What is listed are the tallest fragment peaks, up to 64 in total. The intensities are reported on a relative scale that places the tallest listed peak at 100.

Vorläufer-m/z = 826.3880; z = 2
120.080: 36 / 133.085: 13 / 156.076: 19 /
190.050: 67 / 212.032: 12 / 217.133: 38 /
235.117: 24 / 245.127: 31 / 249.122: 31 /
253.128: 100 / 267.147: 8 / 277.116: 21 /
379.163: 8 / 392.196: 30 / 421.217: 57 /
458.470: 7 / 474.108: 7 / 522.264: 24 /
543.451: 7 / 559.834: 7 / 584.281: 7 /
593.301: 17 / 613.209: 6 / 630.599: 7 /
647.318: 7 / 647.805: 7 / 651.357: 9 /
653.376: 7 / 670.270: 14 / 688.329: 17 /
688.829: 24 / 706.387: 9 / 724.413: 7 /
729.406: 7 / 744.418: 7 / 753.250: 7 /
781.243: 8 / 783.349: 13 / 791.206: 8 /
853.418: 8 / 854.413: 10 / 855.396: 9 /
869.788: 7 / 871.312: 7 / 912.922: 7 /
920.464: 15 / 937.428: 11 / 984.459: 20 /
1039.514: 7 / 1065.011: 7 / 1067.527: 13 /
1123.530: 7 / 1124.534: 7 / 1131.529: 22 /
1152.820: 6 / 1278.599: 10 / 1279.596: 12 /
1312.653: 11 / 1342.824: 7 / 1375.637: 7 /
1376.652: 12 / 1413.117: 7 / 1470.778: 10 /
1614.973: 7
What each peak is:
y1 +H: 156.076
y2 +P: 253.128
y4 +PA: 421.217
y5 +T: 522.264
y6 +A: 593.301
y7 +I: 706.387
y8 +M[Oxidation]: 853.418
y9 +M: 984.459
y10 +F: 1131.529
y11 +F: 1278.599
y12 +P: 1375.637
y12++: 688.329
b2 +FE: 277.116
y2-H2O: 235.117
y9-CH4SO: 920.464
y10-CH4SO: 1067.527
a2: 249.122
PF-CO internal: 217.133
PF internal: 245.127
PFF internal: 392.196
PFFMM[Oxidation] internal: 670.270
PFFMM[Oxidation]I internal: 783.349
imm F: 120.080
y12++ iso1: 688.829
y11 iso1: 1279.596
Top hit: FEPFFMM[Oxidation]IATPAPH
P(correct): 95%
Modifications: oxidation on M7; Elemental formula: C79H110N16O19S2; Matched intensity: 62%; Backbone bonds with an ion: 11 of 13; Source protein: N-acetylglucosamine-6-sulfatase (GNS, P15586); Residues: 222-235; Organism: Homo sapiens; Measured neutral mass: 1650.761 Da; Order not shown by the fragments: F1-E2, P11-A12

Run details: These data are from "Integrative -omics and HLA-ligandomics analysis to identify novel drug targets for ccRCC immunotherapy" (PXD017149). Taxonomy: Homo sapiens. HLA class I (W6/32) and class II (Tü39, L243) peptide complexes immunoaffinity purified from tissue; peptides analysed by reversed-phase nanoLC-MS/MS on LTQ Orbitrap, five technical replicates per sample; Proteome Discoverer search, unspecific cleavage, 5% FDR. Prep note: protease digestion skipped. Tandem mass spectra were obtained on LTQ Orbitrap by means of HCD fragmentation.